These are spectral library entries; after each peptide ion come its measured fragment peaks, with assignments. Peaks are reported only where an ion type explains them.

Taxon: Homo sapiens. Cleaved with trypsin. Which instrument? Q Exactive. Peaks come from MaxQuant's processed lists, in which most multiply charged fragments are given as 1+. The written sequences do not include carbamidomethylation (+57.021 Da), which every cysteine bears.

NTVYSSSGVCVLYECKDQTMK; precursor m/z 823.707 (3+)
```text
188.1028  57 "a2"
198.0870  72 "b2-18"
216.0976  100 "b2"
232.1127  6 "internal-VC-28"
233.0928  6 "internal-YS-18"
251.1018  8 "internal-YS"
260.1064  8 "internal-VC"
278.1534  7 "y2"
287.1712  8 "a3"
297.1552  58 "b3-18"
298.1381  6 "b3-17"
315.1667  44 "b3"
373.1879  5 "internal-CVL"
379.2006  16 "y3"
507.2579  9 "y4"
622.2874  7 "y5"
658.3097  6 "y10^2"
750.3756  9 "y6"
787.8497  9 "y12^2"
837.3824  5 "y13^2"
865.9077  8 "y14^2"
909.4147  20 "y15^2"
910.4104  27 "y7"
996.4416  28 "y17^2"
1039.4501  28 "y8"
1069.4769  6 "y18-17^2"
1202.5181  68 "y9"
1315.6072  89 "y10"
1414.6694  28 "y11"
1574.7017  54 "y12"
2154.9529  63 "y18"
```
Confidence: 0.99

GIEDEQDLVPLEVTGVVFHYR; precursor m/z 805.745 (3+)
```text
171.1126  15 "b2"
183.1490  9 "internal-PL-28"
211.1441  7 "internal-PL"
244.0930  5 "internal-QD"
340.1865  19 "internal-PLE"
357.1756  5 "internal-QDL"
439.2584  5 "internal-VPLE"
622.3105  9 "y4"
721.3840  5 "y5"
758.4197  8 "y13^2"
877.4696  19 "y7"
978.5176  28 "y8"
1077.5751  8 "y9"
1206.6305  8 "y10"
1416.7635  100 "y12"
```
Confidence: 0.99

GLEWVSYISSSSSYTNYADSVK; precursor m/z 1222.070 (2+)
```text
171.1127  24 "b2"
243.1357  3 "internal-LE"
258.1607  5 "internal-WV-28"
286.1552  4 "internal-WV"
298.1172  6 "internal-EW-18"
300.1551  30 "b3"
316.1284  15 "internal-EW"
333.2125  12 "y3"
373.1840  3 "internal-WVS"
397.1900  3 "internal-EWV-18"
415.1985  3 "internal-EWV"
429.2095  3 "internal-LEW"
448.2385  10 "y4"
458.2399  9 "a4"
486.2343  21 "b4"
519.2792  20 "y5"
557.3089  9 "a5"
567.2943  3 "b5-18"
585.3018  16 "b5"
672.3315  6 "b6"
682.3374  13 "y6"
796.3859  11 "y7"
817.3904  3 "b7-18"
835.3925  4 "b7"
897.4275  17 "y8"
948.4849  3 "b8"
1060.4976  12 "y9"
1147.5275  14 "y10"
1234.5632  11 "y11"
1321.5913  21 "y12"
1408.6300  21 "y13"
1495.6542  100 "y14"
1590.7175  3 "y15-18"
1608.7330  28 "y15"
1771.8085  15 "y16"
1858.8282  40 "y17"
1957.8878  13 "y18"
```
Confidence: 0.99

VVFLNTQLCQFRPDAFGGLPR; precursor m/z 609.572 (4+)
```text
171.1489  100 "a2"
175.1182  9 "y1"
199.1447  48 "b2"
228.1337  7 "internal-GGL"
255.1453  12 "y2-17"
272.1704  14 "y2"
346.2125  7 "b3"
442.2812  9 "y4"
499.2970  26 "y5"
616.8345  9 "y11^2"
717.4025  11 "y7"
760.8793  64 "y13^2"
817.4081  43 "y14^2"
980.4969  7 "y17-17^2"
1360.6989  25 "y12"
```
Confidence: 0.99